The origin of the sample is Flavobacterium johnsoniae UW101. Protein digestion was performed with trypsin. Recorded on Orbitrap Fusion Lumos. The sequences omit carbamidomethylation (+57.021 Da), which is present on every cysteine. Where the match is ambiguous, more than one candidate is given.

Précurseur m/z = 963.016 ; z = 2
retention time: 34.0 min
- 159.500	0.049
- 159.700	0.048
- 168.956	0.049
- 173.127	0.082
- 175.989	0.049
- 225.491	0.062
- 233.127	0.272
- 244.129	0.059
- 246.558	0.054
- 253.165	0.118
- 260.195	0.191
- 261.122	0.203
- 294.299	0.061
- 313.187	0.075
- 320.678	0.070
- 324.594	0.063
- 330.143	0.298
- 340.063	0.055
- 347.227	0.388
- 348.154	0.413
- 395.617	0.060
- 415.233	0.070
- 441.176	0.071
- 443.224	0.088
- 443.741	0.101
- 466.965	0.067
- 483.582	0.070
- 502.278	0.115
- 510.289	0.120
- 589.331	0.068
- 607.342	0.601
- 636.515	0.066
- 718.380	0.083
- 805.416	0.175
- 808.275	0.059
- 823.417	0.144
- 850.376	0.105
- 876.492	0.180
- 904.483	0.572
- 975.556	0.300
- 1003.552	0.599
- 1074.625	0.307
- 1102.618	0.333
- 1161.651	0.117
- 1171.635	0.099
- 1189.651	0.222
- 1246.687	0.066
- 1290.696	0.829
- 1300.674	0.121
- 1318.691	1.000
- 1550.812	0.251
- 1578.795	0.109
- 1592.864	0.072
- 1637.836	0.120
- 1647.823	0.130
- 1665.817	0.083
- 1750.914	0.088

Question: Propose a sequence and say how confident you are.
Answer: LREFTASVVVSEPYSLK
Conf.: 99%

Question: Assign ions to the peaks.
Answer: 233.13 [int(PY-CO)] | 253.17 [b2-NH3] | 260.20 [y2] | 261.12 [int(PY)] | 330.14 [int(PYS-H2O)] | 347.23 [y3] | 348.15 [int(PYS)] | 443.74 [b8-H2O++] | 502.28 [b9++] | 510.29 [y4] | 589.33 [y5-H2O] | 607.34 [y5] | 718.38 [b6] | 805.42 [b7] | 823.42 [y7] | 876.49 [a8] | 904.48 [b8] | 975.56 [a9] | 1003.55 [b9] | 1074.63 [a10] | 1102.62 [b10] | 1161.65 [a11] | 1171.64 [b11-H2O] | 1189.65 [b11] | 1290.70 [a12] | 1300.67 [b12-H2O] | 1318.69 [b12] | 1550.81 [a14] | 1578.80 [b14] | 1637.84 [y15-H2O] | 1647.82 [b15-H2O]

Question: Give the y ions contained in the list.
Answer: y2, y3, y4, y5 and y7.

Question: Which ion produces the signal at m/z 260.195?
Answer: The peak at m/z 260.195 is y2: the last 2 residues (LK), charge 1+.